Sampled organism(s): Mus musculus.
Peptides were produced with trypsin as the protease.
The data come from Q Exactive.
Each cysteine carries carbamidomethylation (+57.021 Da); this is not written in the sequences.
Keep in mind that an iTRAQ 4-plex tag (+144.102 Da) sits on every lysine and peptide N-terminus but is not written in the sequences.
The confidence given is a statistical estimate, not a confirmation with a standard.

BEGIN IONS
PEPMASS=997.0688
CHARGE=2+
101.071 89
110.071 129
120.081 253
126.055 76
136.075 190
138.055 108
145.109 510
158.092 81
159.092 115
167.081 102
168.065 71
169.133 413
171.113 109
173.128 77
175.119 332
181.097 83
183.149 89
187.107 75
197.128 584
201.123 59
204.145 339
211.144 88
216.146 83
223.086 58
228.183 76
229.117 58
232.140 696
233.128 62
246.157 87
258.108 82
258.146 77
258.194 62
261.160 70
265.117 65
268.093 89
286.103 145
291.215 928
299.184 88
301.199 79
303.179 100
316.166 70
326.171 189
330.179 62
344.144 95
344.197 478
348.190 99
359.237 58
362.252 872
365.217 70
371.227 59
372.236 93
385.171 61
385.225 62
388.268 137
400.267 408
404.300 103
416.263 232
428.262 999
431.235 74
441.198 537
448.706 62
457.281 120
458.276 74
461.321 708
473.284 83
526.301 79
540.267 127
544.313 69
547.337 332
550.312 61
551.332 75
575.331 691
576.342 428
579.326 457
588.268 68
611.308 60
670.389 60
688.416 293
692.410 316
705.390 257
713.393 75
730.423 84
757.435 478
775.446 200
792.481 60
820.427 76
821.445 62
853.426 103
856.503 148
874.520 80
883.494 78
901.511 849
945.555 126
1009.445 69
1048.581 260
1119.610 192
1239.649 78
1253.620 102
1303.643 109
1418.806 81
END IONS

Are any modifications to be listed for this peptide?
No.

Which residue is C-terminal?
Lysine, K.

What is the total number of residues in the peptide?
16 residues in total.

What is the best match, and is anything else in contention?
SPVFLSVAFPVEDVAK
ID confidence: very high, 99%

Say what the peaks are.
428.262: b(3)+ | 291.215: y(1)+ | 362.252: y(2)+ | 901.511: y(7)+ | 461.321: y(3)+ | 232.140: b(1)+ | 575.331: b(4)+ | 197.128: internal PV | 441.198: internal PVED | 145.109: whole tag | 344.197: internal PVF | 757.435: b(6)-H2O+ | 576.342: y(4)+ | 169.133: internal PV-CO | 400.267: a(3)+ | 204.145: a(1)+ | 547.337: a(4)+ | 688.416: b(5)+ | 1048.581: y(8)+ | 705.390: y(5)+ | 120.081: imm F | 775.446: b(6)+ | 1119.610: y(9)+ | 326.171: internal PVE | 856.503: b(7)-H2O+ | 540.267: internal PVEDV | 945.555: b(8)+ | 457.281: internal PVFL | 171.113: internal VA | 348.190: internal FLS | 344.144: internal VED | 1418.806: y(12)+ | 874.520: b(7)+ | 301.199: a(2)+ | 883.494: y(7)-H2O+ | 173.128: internal LS-CO | 258.146: internal SVA | 187.107: internal SV | 316.166: internal AFP | 261.160: internal FL | 544.313: internal PVFLS | 330.179: internal FLS-H2O | 611.308: internal PVEDVA | 201.123: internal LS | 371.227: internal LSVA | 229.117: internal VE

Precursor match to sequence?
The calculated m/z equals 997.0661; accordingly, the error equals +2.8 ppm.